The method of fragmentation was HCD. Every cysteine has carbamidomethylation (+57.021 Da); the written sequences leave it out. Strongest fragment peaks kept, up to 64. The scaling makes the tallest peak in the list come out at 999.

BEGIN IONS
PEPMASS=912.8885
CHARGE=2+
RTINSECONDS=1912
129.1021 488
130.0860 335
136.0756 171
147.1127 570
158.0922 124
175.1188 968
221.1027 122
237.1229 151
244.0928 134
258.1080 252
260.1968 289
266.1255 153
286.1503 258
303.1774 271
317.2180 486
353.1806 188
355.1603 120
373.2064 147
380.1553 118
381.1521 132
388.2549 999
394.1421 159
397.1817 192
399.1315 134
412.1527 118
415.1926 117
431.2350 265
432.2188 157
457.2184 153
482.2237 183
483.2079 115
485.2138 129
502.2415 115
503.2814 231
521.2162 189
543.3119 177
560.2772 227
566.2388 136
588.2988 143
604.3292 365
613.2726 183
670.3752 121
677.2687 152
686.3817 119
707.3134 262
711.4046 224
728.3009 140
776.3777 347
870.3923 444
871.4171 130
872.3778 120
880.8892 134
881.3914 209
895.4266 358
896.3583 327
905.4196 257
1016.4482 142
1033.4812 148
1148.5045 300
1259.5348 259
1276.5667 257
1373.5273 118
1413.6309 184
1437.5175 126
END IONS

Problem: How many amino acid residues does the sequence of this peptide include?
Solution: The peptide is 16 residues long.

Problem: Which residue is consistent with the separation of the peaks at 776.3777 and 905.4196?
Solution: The residue matching the gap of 129.0419 is glutamate (E), residue mass 129.0426.

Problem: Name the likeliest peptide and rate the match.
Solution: YTM[Oxidation]HQDQEGDTDAGLK
How sure: 99%

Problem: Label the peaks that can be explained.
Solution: 388.2549 -> y4, 147.1127 -> y1, 129.1021 -> y1-H2O, 317.2180 -> y3, 604.3292 -> y6, 776.3777 -> y8, 130.0860 -> y1-NH3, 1148.5045 -> y11, 260.1968 -> y2, 707.3134 -> y13++, 1259.5348 -> y12-NH3, 905.4196 -> y9, 1276.5667 -> y12, 258.1080 -> QE internal, 503.2814 -> y5, 881.3914 -> prec-CH4SO++ isotope, 1413.6309 -> y13, 613.2726 -> b5-CH4SO, 136.0756 -> immonium Y, 394.1421 -> b3-H2O, 266.1255 -> HQ internal, 677.2687 -> b5, 237.1229 -> a2, 1033.4812 -> y10, 1016.4482 -> y10-NH3, 728.3009 -> b6-CH4SO, 566.2388 -> y11-NH3++, 244.0928 -> QD internal, 880.8892 -> prec-CH4SO++, 381.1521 -> HQD internal, 485.2138 -> b4-CH4SO, 1437.5175 -> b12, 412.1527 -> b3, 1373.5273 -> b12-CH4SO

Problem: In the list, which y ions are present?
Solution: y1, y2, y3, y4, y5, y6, y8, y9, y10, y11, y12 and y13.

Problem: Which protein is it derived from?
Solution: Microtubule-associated protein tau (MAPT, P10636), residues 29 to 44.

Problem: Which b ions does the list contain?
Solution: b3, b5 and b12.

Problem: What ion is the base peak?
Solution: m/z 388.2549: y4, the last 4 residues (AGLK), charge 1+.